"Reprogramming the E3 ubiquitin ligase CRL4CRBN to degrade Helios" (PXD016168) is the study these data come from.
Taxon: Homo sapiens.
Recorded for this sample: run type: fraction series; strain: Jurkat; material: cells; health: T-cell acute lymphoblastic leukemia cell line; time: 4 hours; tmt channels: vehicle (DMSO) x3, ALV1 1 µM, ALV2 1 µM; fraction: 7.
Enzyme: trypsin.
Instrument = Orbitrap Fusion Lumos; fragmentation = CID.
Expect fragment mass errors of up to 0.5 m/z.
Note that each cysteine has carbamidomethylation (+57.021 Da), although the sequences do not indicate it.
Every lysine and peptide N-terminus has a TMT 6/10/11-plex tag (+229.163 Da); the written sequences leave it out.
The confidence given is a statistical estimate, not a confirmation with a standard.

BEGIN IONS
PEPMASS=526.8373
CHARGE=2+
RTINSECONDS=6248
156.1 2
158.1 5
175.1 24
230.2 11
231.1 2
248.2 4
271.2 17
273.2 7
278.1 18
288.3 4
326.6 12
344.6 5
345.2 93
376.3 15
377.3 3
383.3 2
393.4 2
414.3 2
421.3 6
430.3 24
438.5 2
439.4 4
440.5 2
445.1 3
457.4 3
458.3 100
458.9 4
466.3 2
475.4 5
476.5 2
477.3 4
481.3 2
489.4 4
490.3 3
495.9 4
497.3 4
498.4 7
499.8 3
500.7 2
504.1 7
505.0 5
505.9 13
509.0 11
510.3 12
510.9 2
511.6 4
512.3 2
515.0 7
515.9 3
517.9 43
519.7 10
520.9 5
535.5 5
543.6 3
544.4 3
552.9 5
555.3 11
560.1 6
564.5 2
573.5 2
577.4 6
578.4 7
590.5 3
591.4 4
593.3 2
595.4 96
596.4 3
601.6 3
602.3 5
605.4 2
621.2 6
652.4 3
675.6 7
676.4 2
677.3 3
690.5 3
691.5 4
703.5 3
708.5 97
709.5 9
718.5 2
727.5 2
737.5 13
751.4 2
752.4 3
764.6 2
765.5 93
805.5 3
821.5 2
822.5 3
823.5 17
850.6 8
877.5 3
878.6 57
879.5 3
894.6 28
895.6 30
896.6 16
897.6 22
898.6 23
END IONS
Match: DIPPILR (prob. 99%)
Modifications: only the fixed ones; Molecular formula: C46[13C]4H86N11[15N]O12; Calculated mass: 1051.6593 Da; Error: +0.7 ppm; Bond coverage: 6 of 6; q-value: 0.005; Source protein: Integrin alpha-L (ITGAL, P20701); Location: 749-755; Organism: Homo sapiens; Observed mass: 1051.660 Da; Residues whose order the peaks leave open: none
Assigned peaks:
158.1: y(1)-NH3
175.1: y(1)
271.2: y(2)-NH3
288.3: y(2)
345.2: b(1)
383.3: y(3)-H2O
430.3: a(2)
458.3: b(2)
481.3: y(4)-NH3
498.4: y(4)
517.9: precursor-H2O^2
555.3: b(3)
578.4: y(5)-NH3
595.4: y(5)
596.4: y(5) iso1
652.4: b(4)
708.5: y(6)
709.5: y(6) iso1
737.5: a(5)
765.5: b(5)
878.6: b(6)
879.5: b(6) iso1